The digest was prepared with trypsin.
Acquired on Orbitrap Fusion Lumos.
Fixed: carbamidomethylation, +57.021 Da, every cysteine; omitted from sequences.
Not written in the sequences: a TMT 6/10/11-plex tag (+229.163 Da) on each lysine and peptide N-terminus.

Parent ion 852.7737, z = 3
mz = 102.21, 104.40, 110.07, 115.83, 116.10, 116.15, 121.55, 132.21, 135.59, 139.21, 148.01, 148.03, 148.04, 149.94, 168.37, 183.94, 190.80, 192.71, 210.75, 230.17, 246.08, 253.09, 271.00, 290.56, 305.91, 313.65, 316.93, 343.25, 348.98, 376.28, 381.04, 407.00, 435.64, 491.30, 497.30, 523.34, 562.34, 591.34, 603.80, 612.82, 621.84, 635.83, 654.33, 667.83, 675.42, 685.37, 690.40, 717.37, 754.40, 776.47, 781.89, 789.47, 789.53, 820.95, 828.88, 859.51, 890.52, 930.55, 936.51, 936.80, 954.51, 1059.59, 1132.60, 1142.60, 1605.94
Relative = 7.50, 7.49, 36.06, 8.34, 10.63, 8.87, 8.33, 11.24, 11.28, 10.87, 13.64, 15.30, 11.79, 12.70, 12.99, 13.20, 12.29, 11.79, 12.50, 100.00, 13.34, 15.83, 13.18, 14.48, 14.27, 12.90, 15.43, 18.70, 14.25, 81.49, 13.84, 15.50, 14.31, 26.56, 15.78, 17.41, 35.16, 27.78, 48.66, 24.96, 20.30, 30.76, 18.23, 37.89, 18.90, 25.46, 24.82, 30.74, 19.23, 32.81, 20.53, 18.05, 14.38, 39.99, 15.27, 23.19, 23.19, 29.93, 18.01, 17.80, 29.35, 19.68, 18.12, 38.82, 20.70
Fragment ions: 376.28 -> y1 +K, 491.30 -> y2 +D, 562.34 -> y3 +A, 675.42 -> y4 +L, 776.47 -> y5 +T, 591.34 -> b3 +TM[+15.9949]I, 754.40 -> b4 +Y, 954.51 -> b6 +VT, 603.80 -> b8++ +HD, 667.83 -> b9++ +Q, 717.37 -> b10++ +V, 781.89 -> b11++ +E, 859.51 -> y6-CH4SO, 930.55 -> y7-CH4SO, 1059.59 -> y8-CH4SO, 690.40 -> b4-CH4SO, 789.47 -> b5-CH4SO, 890.52 -> b6-CH4SO, 936.51 -> b6-H2O, 1142.60 -> b8-CH4SO, 110.07 -> imm. H, 230.17 -> intact tag
Peptide candidates:
1. TM[+15.9949]IYVTHDQVEAM[+15.9949]TLADK, 99%
Elemental formula: C105[13C]8H184N24[15N]2O36S2; Precursor error: -1.0 ppm; Intensity explained: 53%; Bond coverage: 12 of 17; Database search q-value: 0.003; Neutral mass: 2555.299 Da; Order not shown by the fragments: T1-I3, V5-T6, H7-D8, A12-M13